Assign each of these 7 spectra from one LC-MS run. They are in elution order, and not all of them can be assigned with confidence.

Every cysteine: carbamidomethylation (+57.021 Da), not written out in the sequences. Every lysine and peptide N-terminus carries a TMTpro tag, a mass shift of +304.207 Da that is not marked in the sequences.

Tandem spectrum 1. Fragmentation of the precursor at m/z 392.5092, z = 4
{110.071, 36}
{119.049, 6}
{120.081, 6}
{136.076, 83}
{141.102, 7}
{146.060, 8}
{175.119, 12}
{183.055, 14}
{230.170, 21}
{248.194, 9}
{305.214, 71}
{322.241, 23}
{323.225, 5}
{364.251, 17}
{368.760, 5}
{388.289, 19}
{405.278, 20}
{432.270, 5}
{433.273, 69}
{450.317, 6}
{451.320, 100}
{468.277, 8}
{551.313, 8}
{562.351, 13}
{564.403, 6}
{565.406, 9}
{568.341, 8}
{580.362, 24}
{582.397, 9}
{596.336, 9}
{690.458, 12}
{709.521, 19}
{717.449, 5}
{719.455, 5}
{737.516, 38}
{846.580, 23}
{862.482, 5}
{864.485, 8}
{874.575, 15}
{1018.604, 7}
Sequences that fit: no peptide assigned

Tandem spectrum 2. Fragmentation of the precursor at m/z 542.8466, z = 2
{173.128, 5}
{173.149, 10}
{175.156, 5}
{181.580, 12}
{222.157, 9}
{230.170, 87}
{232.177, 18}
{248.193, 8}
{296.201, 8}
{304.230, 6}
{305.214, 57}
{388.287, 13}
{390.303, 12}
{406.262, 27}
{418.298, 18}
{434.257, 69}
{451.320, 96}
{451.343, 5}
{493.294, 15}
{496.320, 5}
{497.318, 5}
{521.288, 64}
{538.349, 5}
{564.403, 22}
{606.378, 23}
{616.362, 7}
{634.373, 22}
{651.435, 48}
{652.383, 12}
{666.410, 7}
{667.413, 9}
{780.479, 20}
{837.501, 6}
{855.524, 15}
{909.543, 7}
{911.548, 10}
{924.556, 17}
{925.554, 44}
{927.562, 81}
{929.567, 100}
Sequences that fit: no confident match

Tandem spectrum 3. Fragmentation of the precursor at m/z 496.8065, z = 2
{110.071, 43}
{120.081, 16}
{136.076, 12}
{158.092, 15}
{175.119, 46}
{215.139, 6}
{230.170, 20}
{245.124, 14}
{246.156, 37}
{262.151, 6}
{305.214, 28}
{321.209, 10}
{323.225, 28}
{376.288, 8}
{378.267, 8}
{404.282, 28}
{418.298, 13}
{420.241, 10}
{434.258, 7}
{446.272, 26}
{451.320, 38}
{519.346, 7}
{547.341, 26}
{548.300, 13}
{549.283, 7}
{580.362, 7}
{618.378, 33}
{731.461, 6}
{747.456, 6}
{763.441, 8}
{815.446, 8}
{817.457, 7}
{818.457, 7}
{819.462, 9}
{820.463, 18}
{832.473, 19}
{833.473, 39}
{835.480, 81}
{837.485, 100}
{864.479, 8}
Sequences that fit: no confident match

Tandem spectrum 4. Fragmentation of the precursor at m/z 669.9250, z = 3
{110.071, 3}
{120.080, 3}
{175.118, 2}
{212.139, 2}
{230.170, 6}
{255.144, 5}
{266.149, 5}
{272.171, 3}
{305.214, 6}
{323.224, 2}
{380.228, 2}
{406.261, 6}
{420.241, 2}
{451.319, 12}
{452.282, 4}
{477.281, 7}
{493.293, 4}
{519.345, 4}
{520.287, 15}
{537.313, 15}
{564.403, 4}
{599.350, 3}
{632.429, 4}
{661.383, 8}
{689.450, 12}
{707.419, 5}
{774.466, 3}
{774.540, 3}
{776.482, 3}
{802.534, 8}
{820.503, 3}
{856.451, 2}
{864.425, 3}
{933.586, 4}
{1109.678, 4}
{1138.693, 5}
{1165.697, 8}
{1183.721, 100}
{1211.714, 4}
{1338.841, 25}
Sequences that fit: unassigned

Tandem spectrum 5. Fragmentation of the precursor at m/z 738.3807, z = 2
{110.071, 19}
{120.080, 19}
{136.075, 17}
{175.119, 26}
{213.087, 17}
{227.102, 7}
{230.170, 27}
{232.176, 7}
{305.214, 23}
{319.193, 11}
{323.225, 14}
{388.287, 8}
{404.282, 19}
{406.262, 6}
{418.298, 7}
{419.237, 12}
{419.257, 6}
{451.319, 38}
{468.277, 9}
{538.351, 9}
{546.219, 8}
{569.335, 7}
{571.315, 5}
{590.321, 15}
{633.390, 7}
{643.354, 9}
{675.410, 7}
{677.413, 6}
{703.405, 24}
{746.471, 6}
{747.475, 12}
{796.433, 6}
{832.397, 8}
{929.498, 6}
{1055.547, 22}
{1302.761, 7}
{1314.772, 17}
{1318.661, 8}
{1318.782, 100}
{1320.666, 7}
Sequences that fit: no peptide assigned

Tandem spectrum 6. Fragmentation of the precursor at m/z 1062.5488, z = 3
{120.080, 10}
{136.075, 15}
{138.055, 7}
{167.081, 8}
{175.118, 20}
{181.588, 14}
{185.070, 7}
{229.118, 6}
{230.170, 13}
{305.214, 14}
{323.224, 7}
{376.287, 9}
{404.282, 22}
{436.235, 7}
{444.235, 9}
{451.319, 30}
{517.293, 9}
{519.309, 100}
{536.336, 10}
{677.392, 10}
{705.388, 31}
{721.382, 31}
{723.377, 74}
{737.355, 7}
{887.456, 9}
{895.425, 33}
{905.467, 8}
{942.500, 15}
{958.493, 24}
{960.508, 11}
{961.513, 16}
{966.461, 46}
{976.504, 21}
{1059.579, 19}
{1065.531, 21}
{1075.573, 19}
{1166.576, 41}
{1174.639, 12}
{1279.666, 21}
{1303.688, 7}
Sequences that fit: no peptide assigned

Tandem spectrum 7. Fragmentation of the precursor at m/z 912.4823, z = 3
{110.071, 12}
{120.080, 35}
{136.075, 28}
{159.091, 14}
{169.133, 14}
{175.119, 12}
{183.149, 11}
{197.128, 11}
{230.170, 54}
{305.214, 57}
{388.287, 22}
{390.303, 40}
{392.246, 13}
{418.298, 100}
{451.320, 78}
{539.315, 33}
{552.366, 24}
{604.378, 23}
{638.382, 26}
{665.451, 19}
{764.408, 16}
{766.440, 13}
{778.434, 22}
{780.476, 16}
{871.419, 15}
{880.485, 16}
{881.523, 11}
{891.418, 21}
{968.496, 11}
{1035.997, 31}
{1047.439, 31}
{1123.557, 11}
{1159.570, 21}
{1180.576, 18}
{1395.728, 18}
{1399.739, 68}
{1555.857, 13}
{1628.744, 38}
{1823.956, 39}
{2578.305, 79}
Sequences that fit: unassigned

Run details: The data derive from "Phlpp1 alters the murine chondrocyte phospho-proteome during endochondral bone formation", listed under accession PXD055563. The specimen is from Mus musculus. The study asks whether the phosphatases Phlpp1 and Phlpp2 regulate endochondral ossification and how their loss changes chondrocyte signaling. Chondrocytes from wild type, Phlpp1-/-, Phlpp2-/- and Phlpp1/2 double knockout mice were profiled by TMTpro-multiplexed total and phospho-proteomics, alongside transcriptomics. Recorded for this sample: material: chondrocytes; extract: total protein (unenriched); fraction: 04. Peptides were generated by digestion with trypsin. Instrument used: Orbitrap Fusion Lumos.